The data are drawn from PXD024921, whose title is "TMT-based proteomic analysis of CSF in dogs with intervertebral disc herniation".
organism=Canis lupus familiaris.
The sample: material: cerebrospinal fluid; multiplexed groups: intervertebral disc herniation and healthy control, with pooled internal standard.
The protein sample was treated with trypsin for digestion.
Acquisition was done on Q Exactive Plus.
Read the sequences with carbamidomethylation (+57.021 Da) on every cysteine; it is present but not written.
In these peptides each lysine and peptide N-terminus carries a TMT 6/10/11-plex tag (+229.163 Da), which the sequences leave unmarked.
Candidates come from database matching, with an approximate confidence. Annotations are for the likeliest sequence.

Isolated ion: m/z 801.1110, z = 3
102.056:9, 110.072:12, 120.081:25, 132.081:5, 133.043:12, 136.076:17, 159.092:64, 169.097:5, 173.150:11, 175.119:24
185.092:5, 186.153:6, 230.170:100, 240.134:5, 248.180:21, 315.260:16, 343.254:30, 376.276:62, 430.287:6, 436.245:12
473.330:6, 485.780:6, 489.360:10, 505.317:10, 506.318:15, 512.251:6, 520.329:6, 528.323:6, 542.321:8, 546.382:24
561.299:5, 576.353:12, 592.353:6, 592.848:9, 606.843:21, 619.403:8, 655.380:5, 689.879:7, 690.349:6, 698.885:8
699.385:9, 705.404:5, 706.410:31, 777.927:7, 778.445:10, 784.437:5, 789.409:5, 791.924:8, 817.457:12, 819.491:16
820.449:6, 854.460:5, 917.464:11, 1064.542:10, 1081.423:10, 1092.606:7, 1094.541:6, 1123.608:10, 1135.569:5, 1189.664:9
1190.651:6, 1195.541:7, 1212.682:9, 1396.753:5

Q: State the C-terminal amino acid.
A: K, lysine.

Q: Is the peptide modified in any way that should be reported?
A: No, none to report.

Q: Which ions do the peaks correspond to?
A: 376.28 -> y1 +K | 489.36 -> y2 +L | 546.38 -> y3 +G | 706.41 -> y4 +C | 819.49 -> y5 +L | 1092.61 -> y7 +SW | 1189.66 -> y8 +P | 436.25 -> b5(2+) | 485.78 -> b6(2+) +V | 542.32 -> b7(2+) +L | 1212.68 -> b8 +E | 606.84 -> b8(2+) | 1396.75 -> b10 +PS | 698.89 -> b10(2+) | 791.92 -> b11(2+) +W | 854.46 -> b5-17 | 689.88 -> b10-18(2+) | 102.06 -> immonium E | 133.04 -> immonium C(cam) | 159.09 -> immonium W | 230.17 -> tag ion | 699.39 -> b10(2+) isotope

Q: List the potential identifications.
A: ENRLEVLEPSWLCGLK (90%)

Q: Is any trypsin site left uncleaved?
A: 1, C-terminal to R3.

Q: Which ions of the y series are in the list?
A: y1, y2, y3, y4, y5, y7 and y8.